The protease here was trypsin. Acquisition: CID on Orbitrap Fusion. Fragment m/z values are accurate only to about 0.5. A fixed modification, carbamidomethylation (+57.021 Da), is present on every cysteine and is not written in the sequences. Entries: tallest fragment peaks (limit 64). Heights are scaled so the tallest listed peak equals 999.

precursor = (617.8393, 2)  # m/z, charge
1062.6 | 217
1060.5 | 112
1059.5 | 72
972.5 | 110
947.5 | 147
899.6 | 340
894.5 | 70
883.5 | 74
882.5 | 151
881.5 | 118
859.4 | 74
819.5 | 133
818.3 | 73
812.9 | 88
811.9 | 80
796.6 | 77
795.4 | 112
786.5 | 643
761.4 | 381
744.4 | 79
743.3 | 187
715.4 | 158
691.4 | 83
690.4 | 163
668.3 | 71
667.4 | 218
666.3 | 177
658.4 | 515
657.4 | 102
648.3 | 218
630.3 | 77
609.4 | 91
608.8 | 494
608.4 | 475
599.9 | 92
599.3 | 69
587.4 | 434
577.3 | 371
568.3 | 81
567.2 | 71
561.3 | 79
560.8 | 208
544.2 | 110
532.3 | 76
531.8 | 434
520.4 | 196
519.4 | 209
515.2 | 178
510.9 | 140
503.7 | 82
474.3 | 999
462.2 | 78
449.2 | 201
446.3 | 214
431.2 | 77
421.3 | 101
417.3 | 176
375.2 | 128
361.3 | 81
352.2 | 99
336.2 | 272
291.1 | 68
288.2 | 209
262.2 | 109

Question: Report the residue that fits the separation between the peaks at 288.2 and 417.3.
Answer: The distance between the peaks is 129.1, which fits the residue mass of glutamate (E), 129.0.

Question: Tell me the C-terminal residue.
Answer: The residue is arginine (R).

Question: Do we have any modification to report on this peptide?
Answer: No reportable modification.

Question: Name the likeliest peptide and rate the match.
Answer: TAYLQALGELR, near certain, 99%

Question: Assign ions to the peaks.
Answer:
| m/z | ion |
|---|---|
| 288.2 | y2 |
| 336.2 | b3 |
| 417.3 | y3 |
| 421.3 | a4 |
| 431.2 | b4-H2O |
| 449.2 | b4 |
| 474.3 | y4 |
| 531.8 | y9^2 |
| 577.3 | b5 |
| 587.4 | y5 |
| 608.8 | parent-H2O^2 |
| 630.3 | b6-H2O |
| 648.3 | b6 |
| 658.4 | y6 |
| 743.3 | b7-H2O |
| 761.4 | b7 |
| 786.5 | y7 |
| 818.3 | b8 |
| 881.5 | y8-H2O |
| 899.6 | y8 |
| 947.5 | b9 |
| 1060.5 | b10 |
| 1062.6 | y9 |